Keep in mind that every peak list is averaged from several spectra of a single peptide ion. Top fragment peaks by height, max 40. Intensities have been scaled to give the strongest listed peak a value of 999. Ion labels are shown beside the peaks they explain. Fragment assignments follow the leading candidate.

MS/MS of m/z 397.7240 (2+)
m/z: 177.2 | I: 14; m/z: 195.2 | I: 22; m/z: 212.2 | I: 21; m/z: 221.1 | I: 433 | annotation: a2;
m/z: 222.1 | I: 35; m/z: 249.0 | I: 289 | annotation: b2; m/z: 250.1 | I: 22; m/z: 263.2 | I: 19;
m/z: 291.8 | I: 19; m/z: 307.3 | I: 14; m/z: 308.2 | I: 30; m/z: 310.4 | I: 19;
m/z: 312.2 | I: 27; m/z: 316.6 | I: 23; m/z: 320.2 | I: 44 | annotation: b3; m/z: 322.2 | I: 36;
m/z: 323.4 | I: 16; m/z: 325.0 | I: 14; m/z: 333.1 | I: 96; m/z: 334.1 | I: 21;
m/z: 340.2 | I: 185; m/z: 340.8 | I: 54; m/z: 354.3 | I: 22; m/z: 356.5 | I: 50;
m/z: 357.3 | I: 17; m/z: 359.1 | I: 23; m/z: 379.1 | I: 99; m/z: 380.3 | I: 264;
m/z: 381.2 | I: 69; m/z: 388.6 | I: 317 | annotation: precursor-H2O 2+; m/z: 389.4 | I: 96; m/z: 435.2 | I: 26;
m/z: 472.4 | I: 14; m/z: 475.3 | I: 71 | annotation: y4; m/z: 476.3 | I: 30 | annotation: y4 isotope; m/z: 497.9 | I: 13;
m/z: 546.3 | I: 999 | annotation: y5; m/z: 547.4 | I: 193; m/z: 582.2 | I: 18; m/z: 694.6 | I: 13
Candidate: TFALNTK
P(correct): 75%
Alternatives: another sequence or form (confidence 25%)

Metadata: Taxon: Plasmodium falciparum. Ion dissociation was performed by CID. Fragment masses are of low resolution, good to about 0.5 m/z.